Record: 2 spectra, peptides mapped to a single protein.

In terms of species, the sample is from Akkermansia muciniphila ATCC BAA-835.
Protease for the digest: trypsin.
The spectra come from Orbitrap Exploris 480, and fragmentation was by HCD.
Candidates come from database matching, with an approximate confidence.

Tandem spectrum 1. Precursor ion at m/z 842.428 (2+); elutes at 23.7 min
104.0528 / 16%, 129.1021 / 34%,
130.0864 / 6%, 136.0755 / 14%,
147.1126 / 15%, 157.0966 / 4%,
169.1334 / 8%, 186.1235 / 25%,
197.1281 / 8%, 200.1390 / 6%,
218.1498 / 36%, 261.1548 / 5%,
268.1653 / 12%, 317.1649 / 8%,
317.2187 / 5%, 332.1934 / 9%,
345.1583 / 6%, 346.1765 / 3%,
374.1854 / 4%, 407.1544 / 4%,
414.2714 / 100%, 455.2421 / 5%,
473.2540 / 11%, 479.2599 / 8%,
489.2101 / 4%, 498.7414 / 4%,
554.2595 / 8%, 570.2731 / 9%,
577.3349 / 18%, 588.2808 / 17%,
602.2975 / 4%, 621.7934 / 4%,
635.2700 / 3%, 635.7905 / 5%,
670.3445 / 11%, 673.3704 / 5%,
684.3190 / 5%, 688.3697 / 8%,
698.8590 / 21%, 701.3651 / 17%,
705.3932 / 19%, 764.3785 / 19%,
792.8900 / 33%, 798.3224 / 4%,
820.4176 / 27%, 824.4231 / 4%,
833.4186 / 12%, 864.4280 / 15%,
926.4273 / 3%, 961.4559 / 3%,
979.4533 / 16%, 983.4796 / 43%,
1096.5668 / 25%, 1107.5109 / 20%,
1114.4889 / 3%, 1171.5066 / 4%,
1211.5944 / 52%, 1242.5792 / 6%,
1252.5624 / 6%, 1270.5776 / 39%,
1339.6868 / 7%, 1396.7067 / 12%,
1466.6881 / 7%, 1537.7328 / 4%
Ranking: {"VGMGKDLYDQYPVAK": "near certain"}
Identified fragments: {"147.1126": "y1", "218.1498": "y2", "317.2187": "y3", "414.2714": "y4", "577.3349": "y5", "705.3932": "y6", "820.4176": "y7", "983.4796": "y8", "1096.5668": "y9", "1211.5944": "y10", "1339.6868": "y11", "670.3445": "y11 2+", "1396.7067": "y12", "698.8590": "y12 2+", "764.3785": "y13 2+", "792.8900": "y14 2+", "157.0966": "b2", "345.1583": "b4", "473.2540": "b5", "588.2808": "b6", "701.3651": "b7", "864.4280": "b8", "979.4533": "b9", "1107.5109": "b10", "554.2595": "b10 2+", "1270.5776": "b11", "635.7905": "b11 2+", "684.3190": "b12 2+", "1466.6881": "b13", "1537.7328": "b14", "130.0864": "y1-NH3", "200.1390": "y2-H2O", "688.3697": "y6-NH3", "455.2421": "b5-H2O", "570.2731": "b6-H2O", "1252.5624": "b11-H2O", "129.1021": "a2", "317.1649": "a4", "673.3704": "a7", "1242.5792": "a11", "833.4186": "precursor-H2O 2+", "169.1334": "internal-PV-CO", "186.1235": "internal-GK", "197.1281": "internal-PV", "268.1653": "internal-PVA", "374.1854": "internal-GMGK", "407.1544": "internal-YDQ", "104.0528": "imm. M", "136.0755": "imm. Y"}

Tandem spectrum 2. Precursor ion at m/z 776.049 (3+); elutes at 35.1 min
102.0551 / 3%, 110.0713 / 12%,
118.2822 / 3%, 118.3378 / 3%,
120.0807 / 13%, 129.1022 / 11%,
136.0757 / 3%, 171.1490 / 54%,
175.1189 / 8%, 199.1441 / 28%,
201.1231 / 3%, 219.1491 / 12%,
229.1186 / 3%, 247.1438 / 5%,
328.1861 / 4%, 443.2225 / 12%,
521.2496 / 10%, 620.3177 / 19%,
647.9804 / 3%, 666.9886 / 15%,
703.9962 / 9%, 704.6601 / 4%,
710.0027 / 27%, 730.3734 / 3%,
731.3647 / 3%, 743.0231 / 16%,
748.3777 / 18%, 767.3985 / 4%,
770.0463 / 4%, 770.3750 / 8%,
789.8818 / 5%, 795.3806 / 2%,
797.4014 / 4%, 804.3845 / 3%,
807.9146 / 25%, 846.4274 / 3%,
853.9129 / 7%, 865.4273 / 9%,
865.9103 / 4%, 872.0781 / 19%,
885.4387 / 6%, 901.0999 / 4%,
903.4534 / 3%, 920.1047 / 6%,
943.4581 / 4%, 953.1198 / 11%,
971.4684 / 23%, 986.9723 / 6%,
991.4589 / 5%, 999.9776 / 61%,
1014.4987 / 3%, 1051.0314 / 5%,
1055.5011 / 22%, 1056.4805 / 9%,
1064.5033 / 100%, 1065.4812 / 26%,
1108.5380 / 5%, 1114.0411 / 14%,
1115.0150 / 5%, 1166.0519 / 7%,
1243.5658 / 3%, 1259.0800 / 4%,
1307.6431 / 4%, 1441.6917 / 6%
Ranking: {"VVEGPDDIRSMLEHQVCGSVR": "near certain"}
Identified fragments: {"175.1189": "y1", "521.2496": "y5", "620.3177": "y6", "748.3777": "y7", "885.4387": "y8", "443.2225": "y8 2+", "807.9146": "y14 2+", "865.4273": "y15 2+", "971.4684": "y17 2+", "999.9776": "y18 2+", "666.9886": "y18 3+", "1064.5033": "y19 2+", "710.0027": "y19 3+", "1114.0411": "y20 2+", "743.0231": "y20 3+", "199.1441": "b2", "328.1861": "b3", "1441.6917": "b13", "789.8818": "b14 2+", "853.9129": "b15 2+", "903.4534": "b16 2+", "730.3734": "y7-H2O", "991.4589": "y18-NH3 2+", "1055.5011": "y19-H2O 2+", "171.1490": "a2", "770.0463": "precursor-H2O 3+", "770.3750": "precursor-NH3 3+", "201.1231": "internal-VE-CO", "229.1186": "internal-VE", "102.0551": "imm. E", "110.0713": "imm. H"}

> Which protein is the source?
Malonyl CoA-acyl carrier protein transacylase (Amuc_1507, B2UL55).

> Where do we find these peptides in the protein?
VGMGKDLYDQYPVAK (15-29), VVEGPDDIRSMLEHQVCGSVR (232-252).

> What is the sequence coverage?
Residue count: 36 covered of 308 total (12%).